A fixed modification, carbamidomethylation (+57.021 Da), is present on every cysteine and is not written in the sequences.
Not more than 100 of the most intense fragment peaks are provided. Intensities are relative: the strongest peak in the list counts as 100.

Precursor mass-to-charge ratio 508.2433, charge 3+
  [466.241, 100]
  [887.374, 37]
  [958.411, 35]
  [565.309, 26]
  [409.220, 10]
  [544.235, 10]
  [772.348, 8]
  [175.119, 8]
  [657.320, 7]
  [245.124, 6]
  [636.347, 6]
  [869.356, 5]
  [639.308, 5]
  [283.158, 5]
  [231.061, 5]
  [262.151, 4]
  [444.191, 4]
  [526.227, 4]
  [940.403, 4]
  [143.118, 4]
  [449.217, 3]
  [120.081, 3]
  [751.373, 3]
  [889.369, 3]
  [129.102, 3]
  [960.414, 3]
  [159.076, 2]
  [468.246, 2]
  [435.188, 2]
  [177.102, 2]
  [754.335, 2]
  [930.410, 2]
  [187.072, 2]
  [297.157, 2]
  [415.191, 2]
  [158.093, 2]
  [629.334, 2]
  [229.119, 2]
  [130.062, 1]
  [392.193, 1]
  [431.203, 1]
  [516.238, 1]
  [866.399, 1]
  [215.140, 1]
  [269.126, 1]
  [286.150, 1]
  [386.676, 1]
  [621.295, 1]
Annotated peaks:
m/z 175.119: y1
m/z 262.151: y2
m/z 409.220: y3
m/z 466.241: y4
m/z 565.309: y5
m/z 283.158: y5²⁺
m/z 636.347: y6
m/z 751.373: y7
m/z 866.399: y8
m/z 286.150: b2
m/z 415.191: b3
m/z 544.235: b4
m/z 657.320: b5
m/z 772.348: b6
m/z 386.676: b6²⁺
m/z 887.374: b7
m/z 444.191: b7²⁺
m/z 958.411: b8
m/z 158.093: y1-NH3
m/z 245.124: y2-NH3
m/z 392.193: y3-NH3
m/z 449.217: y4-NH3
m/z 269.126: b2-NH3
m/z 526.227: b4-H2O
m/z 639.308: b5-H2O
m/z 754.335: b6-H2O
m/z 869.356: b7-H2O
m/z 435.188: b7-H2O²⁺
m/z 940.403: b8-H2O
m/z 516.238: a4
m/z 930.410: a8
m/z 159.076: int DA-CO
m/z 187.072: int DA
m/z 229.119: int LD
m/z 231.061: int DD
m/z 120.081: imm(F)
Best candidate: EREELDDAVGFSR (confident)
Matched intensity: 93% | Bond coverage: 11 of 12 | Precursor neutral mass: 1521.708 Da | Residues the ladder does not order: E1-R2

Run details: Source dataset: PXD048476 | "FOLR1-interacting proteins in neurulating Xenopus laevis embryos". Origin (species): Xenopus laevis. The study asks how folate receptor 1 (FOLR1) acts during neural tube formation beyond its role in folate transport. FOLR1 was immunoprecipitated from lysates of neurulating Xenopus laevis embryos, and the co-precipitated proteins were identified by LC-MS/MS. Control immunoprecipitations used anti-GFP antibody or normal rabbit IgG. The protease here was trypsin. Instrument used: Q Exactive.